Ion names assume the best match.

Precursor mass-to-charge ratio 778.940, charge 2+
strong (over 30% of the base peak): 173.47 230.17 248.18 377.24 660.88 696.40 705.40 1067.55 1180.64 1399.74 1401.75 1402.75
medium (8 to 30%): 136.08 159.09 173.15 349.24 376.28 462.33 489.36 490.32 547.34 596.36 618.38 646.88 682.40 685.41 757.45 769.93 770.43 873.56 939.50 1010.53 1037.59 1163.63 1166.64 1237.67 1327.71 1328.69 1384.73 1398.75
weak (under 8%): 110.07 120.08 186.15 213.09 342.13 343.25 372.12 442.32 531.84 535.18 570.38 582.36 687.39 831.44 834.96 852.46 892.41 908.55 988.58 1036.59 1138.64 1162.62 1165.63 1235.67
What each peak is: 852.46 = y5 | 939.50 = y6 | 1010.53 = y7 | 1067.55 = y8 | 1180.64 = y9 | 377.24 = b1 | 490.32 = b2 | 547.34 = b3 | 618.38 = b4 | 705.40 = b5 | 531.84 = b6^2 | 596.36 = b7^2 | 660.88 = b8^2 | 696.40 = b9^2 | 1162.62 = y9-H2O | 687.39 = b5-H2O | 349.24 = a1 | 462.33 = a2 | 769.93 = p-H2O^2 | 120.08 = imm. F | 230.17 = cleaved tag | 770.43 = p-H2O^2+i
Peptide: [+229.1629]-FLGASK[+229.1629]EEAF (0.99)
Modifications: a TMT 6/10/11-plex tag on the N-terminus and a TMT 6/10/11-plex tag on K6 | Molecular formula: C67[13C]8H115N13[15N]2O20 | Monoisotopic mass: 1555.8652 Da | Explained intensity: 47% | Backbone bonds with an ion: 9 of 9 | From protein: Superoxide dismutase (CTHT_0068710, G0SH51) | Protein positions: 233-242 | Species: Chaetomium thermophilum | Neutral mass: 1555.865 Da

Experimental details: The biological source of the sample is Thermochaetoides thermophila. Conditions of this sample: strain: CGMCC 3.17990; material: mycelium; medium: CCM medium; time: 3 days growth; temperature: 30, 50 and 55 °C mixed in one TMT set; fraction: 3. Enzymatic digestion was performed using trypsin. MS/MS on Q Exactive Plus, fragmentation by HCD.